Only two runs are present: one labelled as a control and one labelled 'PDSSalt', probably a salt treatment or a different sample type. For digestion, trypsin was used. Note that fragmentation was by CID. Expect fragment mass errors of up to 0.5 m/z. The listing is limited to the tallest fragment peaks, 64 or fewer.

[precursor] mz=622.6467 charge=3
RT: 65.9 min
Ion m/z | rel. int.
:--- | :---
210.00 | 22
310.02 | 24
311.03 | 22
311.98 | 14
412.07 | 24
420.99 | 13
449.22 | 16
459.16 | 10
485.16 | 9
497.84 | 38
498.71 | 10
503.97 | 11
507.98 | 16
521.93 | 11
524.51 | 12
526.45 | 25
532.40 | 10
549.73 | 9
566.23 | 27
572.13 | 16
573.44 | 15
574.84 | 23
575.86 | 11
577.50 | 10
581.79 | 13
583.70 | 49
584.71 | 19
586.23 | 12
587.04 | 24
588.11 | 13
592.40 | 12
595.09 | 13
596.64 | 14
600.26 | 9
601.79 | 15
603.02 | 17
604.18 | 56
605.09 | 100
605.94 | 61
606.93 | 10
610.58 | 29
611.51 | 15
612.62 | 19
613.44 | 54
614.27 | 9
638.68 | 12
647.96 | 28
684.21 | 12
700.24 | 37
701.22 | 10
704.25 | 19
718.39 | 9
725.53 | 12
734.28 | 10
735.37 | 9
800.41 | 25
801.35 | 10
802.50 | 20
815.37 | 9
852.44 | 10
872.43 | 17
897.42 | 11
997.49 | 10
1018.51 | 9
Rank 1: DM[+15.9949]PVLQDGPPPGGFAPVR
Estimated probability: 90%
Calculated mass: 1864.9142 Da
Mass error: +2.2 ppm
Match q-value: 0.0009
Residues the ladder does not order: D1-M2, P3-V4, P11-R18
Identified fragments: 800.41 y8 | 897.42 y9 | 449.22 y9^2+ | 497.84 y10^2+ | 526.45 y11^2+ | 583.70 y12^2+ | 647.96 y13^2+ | 802.50 y16^2+ | 459.16 b4 | 572.13 b5 | 700.24 b6 | 815.37 b7 | 872.43 b8 | 485.16 b9^2+ | 701.22 b6 iso1 | 801.35 y8 iso1